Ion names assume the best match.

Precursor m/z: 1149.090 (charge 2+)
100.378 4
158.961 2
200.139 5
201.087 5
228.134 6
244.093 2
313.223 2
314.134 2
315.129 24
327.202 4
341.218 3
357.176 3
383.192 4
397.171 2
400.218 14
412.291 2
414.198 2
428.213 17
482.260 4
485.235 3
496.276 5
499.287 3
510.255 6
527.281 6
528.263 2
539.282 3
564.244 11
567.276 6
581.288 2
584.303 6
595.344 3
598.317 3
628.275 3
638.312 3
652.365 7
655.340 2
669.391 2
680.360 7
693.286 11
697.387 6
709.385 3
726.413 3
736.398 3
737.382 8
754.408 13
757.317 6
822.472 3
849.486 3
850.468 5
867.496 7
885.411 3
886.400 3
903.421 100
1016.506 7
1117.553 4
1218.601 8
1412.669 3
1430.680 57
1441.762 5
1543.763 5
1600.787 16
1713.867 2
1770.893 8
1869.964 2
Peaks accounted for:
564.24 y(4)
693.29 y(5)
903.42 y(7)
1016.51 y(8)
1117.55 y(9)
1218.60 y(10)
1430.68 y(12)
1543.76 y(13)
1600.79 y(14)
1713.87 y(15)
1770.89 y(16)
1869.96 y(17)
201.09 b(2)
315.13 b(3)
428.21 b(4)
527.28 b(5)
584.30 b(6)
697.39 b(7)
754.41 b(8)
867.50 b(9)
885.41 y(7)-18
886.40 y(7)-17
1412.67 y(12)-18
510.26 b(5)-17
567.28 b(6)-17
680.36 b(7)-17
736.40 b(8)-18
737.38 b(8)-17
849.49 b(9)-18
850.47 b(9)-17
400.22 a(4)
499.29 a(5)
669.39 a(7)
726.41 a(8)
200.14 int(NI-28)
228.13 int(NI)
244.09 int(EN)
314.13 int(PDT)
327.20 int(NIV)
341.22 int(GLGL)
357.18 int(ENI)
383.19 int(GLPD)
528.26 int(PDTTI)
628.28 int(PIEC[Carbamidomethyl]Q)
757.32 int(PIEC[Carbamidomethyl]QE)
Match: AENIVGLGLPDTTIPIEC[Carbamidomethyl]QEK (very strong)
Molecular formula: C99H165N25O35S
Theoretical neutral mass: 2296.1621 Da
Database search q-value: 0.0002
Source protein: Titin (TTN, Q8WZ42)
Residues: 18411-18431
Species: Homo sapiens

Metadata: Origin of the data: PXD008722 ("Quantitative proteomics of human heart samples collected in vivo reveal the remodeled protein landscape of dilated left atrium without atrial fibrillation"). Organism: Homo sapiens. Proteolysis: trypsin. The measurements used Q Exactive as the mass spectrometer and HCD for fragmentation.